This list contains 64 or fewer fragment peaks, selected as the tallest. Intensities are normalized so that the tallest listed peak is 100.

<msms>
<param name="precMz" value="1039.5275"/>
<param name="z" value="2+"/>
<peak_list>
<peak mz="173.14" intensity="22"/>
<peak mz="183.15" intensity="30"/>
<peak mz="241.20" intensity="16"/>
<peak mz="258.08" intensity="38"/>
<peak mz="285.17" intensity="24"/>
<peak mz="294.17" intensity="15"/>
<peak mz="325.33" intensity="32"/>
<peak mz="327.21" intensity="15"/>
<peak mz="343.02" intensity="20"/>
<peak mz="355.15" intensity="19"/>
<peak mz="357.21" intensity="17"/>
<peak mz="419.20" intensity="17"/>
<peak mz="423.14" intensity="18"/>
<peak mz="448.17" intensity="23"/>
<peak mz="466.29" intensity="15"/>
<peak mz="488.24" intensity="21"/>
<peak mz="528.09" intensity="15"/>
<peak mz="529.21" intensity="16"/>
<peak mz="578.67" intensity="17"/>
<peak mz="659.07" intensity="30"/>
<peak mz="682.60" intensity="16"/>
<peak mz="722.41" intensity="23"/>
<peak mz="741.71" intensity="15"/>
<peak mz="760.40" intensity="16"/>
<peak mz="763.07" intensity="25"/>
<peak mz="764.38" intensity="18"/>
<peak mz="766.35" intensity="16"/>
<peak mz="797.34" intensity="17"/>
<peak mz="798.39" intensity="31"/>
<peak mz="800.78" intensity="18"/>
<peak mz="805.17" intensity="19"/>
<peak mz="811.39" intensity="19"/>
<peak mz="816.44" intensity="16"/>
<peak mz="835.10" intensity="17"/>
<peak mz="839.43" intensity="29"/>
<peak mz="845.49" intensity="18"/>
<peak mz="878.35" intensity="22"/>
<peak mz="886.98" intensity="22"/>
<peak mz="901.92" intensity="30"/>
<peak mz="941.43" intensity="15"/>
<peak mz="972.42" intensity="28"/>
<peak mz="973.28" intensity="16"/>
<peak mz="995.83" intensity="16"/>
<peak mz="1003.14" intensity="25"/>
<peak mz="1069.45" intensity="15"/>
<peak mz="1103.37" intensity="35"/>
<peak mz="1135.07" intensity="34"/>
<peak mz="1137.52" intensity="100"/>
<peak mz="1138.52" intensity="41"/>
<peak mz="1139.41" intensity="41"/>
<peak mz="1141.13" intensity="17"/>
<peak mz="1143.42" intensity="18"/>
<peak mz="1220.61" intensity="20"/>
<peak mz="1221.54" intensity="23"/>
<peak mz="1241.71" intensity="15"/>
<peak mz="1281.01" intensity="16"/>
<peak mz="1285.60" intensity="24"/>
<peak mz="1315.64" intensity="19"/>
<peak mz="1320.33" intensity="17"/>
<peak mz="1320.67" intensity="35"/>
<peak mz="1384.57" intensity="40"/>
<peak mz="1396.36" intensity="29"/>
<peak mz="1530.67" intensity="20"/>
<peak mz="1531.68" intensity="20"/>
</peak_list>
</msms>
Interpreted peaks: 448.17 is y4, 839.43 is y7 +FDE, 1137.52 is y10 +PSN, 797.34 is y14(2+), 258.08 is b3 +TVG, 941.43 is b9, 183.15 is b2-H2O, 1221.54 is b12-H2O, 173.14 is a2, 766.35 is a8, 1138.52 is y10 isotope
Suggested sequence: TVGINPIVM(ox)PSNFDESTIK
Match confidence: very likely
Other candidates: nothing close
Elemental formula: C91H148N22O31S
Theoretical neutral mass: 2077.0402 Da
Share of listed intensity explained: 24%
Bond coverage: 5 of 18
From protein: Nucleoside triphosphate pyrophosphatase (Tery_0163, Q11A17)
Precursor neutral mass: 2077.040 Da
Residues the ladder does not order: T1-G3, I4-N5, P6-M9, P10-N12, F13-E15, S16-K19

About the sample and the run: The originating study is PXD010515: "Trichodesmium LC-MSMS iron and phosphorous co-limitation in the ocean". Material from Trichodesmium erythraeum IMS101 was analysed. Proteins were proteolysed with trypsin. The peptides were measured on Orbitrap Fusion. Fragments were measured at unit resolution, so match them within 0.5 m/z.